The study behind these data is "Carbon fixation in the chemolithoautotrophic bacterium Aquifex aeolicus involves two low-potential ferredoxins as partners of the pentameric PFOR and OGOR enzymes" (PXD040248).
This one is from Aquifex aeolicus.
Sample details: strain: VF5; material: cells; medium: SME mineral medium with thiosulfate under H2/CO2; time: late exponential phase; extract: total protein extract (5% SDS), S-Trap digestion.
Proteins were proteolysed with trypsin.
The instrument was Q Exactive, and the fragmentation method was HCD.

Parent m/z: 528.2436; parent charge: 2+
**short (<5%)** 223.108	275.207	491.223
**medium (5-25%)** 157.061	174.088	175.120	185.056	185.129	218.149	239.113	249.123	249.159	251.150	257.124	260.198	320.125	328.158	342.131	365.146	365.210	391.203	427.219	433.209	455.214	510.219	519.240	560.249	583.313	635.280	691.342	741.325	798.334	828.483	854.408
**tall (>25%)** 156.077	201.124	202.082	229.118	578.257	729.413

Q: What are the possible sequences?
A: SNYISYATH
Confidence: 99%

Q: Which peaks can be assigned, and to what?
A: y1 (156.077), a2 (174.088), b2-NH3 (185.056), b2 (202.082), y2-H2O (239.113), y2 (257.124), b3 (365.146), y4 (491.223), p-H2O++ (519.240), y5-H2O (560.249), y5 (578.257), y6 (691.342), y7 (854.408)

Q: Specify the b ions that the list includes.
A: b2 and b3.